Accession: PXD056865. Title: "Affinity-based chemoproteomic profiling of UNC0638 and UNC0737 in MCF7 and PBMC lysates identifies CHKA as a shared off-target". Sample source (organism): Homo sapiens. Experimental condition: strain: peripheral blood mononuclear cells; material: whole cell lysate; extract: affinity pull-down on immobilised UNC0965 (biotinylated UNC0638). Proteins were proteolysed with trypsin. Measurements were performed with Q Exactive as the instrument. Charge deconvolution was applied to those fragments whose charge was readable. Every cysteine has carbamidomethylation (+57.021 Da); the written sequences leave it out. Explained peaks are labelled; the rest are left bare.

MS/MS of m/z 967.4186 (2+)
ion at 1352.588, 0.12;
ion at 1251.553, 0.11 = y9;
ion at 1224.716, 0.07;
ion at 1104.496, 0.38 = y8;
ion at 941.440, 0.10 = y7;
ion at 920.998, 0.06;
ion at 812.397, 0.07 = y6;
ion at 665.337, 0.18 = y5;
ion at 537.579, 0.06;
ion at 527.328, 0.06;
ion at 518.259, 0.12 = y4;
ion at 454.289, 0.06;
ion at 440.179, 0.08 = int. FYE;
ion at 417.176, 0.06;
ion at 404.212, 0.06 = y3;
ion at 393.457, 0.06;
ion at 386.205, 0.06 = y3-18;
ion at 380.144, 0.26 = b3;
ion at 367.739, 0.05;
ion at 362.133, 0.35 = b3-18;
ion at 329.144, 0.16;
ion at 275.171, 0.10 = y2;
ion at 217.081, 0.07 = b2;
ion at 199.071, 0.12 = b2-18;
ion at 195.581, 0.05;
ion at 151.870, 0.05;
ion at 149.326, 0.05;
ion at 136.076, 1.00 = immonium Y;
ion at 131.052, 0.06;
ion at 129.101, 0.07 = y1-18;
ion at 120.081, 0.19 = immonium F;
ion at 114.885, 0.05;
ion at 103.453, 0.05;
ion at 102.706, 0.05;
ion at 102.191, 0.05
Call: ESYMATFYEFFNEQK
Chance of being right: 0.99
Formula: C90H120N18O28S
Error: -0.7 ppm
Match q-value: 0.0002
Organism: Homo sapiens
Observed mass: 1932.823 Da
Order not shown by the fragments: E1-S2, M4-T6, Q14-K15